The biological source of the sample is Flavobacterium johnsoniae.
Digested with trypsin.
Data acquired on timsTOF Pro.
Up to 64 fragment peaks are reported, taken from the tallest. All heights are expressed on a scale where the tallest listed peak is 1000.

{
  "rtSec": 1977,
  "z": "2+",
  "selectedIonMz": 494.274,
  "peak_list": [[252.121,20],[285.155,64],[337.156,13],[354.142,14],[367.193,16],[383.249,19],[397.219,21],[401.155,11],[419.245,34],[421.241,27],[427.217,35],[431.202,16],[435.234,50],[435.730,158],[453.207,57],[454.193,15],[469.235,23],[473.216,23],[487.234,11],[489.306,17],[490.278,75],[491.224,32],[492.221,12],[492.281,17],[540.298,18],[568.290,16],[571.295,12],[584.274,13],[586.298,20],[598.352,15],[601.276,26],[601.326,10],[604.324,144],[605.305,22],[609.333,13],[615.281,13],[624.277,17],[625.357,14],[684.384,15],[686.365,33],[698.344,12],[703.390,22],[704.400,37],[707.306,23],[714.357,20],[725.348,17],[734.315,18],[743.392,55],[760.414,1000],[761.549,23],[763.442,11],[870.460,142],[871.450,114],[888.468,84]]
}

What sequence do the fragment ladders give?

The precursor has m/z 494.274 and charge 2+, which gives a neutral mass of 986.533 Da.

The y series is read from the C-terminus and starts from water plus a proton (19.018):
y? 419.245: +400.227 = residues not identified by this step
y? 490.278: +71.033 = A
y? 604.324: +114.046 = N
y? 703.390: +99.066 = V
y? 760.414: +57.024 = G
y? 888.468: +128.054 = Q
MH+ exceeds the last y ion by 99.07, corresponding to V

The steps fix VQGVNA<400.227>, where a mass stands for residues that they leave open.

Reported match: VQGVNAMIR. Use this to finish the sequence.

- MIR: calculated 400.226, observed 400.227
Peptide mass: 986.533 Da (calculated).

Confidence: near certain, 99%
Assignments: {"y7": 760.414, "y5": 604.324, "y8-NH3": 871.450, "y8": 888.468, "y4": 490.278, "b3": 285.155, "y7-NH3": 743.392, "y3": 419.245, "y6-NH3": 686.365, "y6": 703.390, "b4-NH3": 367.193}